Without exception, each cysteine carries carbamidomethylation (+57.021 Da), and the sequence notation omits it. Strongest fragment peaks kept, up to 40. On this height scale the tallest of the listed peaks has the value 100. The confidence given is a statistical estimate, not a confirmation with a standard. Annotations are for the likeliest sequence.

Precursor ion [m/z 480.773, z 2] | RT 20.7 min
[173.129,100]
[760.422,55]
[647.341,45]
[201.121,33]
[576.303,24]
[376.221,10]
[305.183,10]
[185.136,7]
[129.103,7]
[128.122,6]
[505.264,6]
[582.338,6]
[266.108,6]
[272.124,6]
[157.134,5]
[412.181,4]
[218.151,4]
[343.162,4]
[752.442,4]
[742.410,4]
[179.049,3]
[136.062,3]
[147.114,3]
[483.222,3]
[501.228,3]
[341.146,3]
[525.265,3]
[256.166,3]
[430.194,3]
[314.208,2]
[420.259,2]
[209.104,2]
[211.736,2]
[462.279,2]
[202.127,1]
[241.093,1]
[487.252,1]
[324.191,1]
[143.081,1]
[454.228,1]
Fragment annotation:
147.11: y1+ +K
218.15: y2+ +A
305.18: y3+ +S
376.22: y4+ +A
505.26: y5+ +E
576.30: y6+ +A
647.34: y7+ +A
760.42: y8+ +I
201.12: b2+ +TV
314.21: b3+ +I
129.10: y1-H2O+
487.25: y5-H2O+
742.41: y8-H2O+
173.13: a2+
143.08: internal AA
256.17: internal IAA
272.12: internal AAE
343.16: internal AAEA
202.13: b2+ iso1
Peptide call: TVIAAEASAK
Probability correct: 99%
Backbone bonds with an ion: 8 of 9; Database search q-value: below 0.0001; Protein: Peptidase, M20/M25/M40 family (BruAb1_0118, Q57FQ0); Species: Brucella abortus; Residues the ladder does not order: T1-V2

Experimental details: Taxon: Brucella abortus. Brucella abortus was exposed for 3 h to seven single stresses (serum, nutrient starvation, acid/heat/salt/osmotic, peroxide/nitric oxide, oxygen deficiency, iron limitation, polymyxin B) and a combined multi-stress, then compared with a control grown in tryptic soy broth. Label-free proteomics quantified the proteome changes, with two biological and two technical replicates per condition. The sample: strain: 104-M; material: cells. Proteins were subjected to digestion with trypsin. MS used: Q Exactive.